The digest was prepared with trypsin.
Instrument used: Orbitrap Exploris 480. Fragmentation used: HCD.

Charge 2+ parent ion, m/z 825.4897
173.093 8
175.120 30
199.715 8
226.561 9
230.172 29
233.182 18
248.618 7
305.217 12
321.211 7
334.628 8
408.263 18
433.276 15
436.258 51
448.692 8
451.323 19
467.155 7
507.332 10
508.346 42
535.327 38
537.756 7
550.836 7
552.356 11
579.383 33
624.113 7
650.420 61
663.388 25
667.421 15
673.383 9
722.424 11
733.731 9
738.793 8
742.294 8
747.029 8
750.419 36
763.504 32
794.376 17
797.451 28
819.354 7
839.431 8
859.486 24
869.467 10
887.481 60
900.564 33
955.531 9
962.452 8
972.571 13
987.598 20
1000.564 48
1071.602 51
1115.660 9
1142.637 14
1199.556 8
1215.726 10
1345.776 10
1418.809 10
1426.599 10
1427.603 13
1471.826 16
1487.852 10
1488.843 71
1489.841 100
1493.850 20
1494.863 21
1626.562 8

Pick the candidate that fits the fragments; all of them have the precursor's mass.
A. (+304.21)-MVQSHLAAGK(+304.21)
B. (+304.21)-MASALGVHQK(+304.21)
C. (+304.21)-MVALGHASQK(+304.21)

A fits best. Number of matched b and y ions: 16 for A, 4 for B and 6 for C.

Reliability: 0.99
Ion assignments:
305.217 → cleaved tag
408.263 → a1
436.258 → b1
451.323 → y1
507.332 → a2
508.346 → y2
535.327 → b2
579.383 → y3
650.420 → y4
663.388 → b3
722.424 → a4
750.419 → b4
763.504 → y5
859.486 → a5
869.467 → b5-18
887.481 → b5
900.564 → y6
972.571 → a6
987.598 → y7
1000.564 → b6
1071.602 → b7
1115.660 → y8
1142.637 → b8